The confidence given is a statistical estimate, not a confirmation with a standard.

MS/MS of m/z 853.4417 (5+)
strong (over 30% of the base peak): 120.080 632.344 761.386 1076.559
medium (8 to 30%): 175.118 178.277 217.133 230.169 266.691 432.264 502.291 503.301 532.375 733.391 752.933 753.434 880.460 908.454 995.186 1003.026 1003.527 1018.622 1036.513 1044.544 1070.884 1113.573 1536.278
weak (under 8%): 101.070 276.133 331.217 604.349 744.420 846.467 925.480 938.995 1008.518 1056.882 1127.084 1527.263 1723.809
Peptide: [TMT6plex]-TTAEEFQPFFN[Ammonia-loss]EK[TMT6plex]TFGAGEADC[Carbamidomethyl]GLRPLFEK[TMT6plex]R, probability 0.65; something unlisted, probability 0.35
Precursor neutral mass: 4262.172 Da
Marked peaks: Q immonium (101.070), F immonium (120.080), y1 (175.118), cleaved tag (230.169), y2++ (266.691), FQ internal (276.133), b1 (331.217), b2 (432.264), y10+++ (502.291), b3 (503.301), y2 (532.375), a4 (604.349), b4 (632.344), a5 (733.391), y10-NH3++ (744.420), y10++ (752.933), y10++ isotope (753.434), b5 (761.386), a6 (880.460), b6 (908.454), y14++ (938.995), y22+++ (995.186), y16++ (1003.026), y16++ isotope (1003.527), a7 (1008.518), y6 (1018.622), b7 (1036.513), y17++ (1076.559), y18++ (1127.084)

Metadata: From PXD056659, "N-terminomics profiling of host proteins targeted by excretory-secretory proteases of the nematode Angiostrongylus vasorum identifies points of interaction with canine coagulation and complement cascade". The study covers Canis lupus familiaris and Angiostrongylus vasorum. Digestion of the proteins employed trypsin. The measurements used Orbitrap Fusion Lumos as the mass spectrometer and HCD for fragmentation.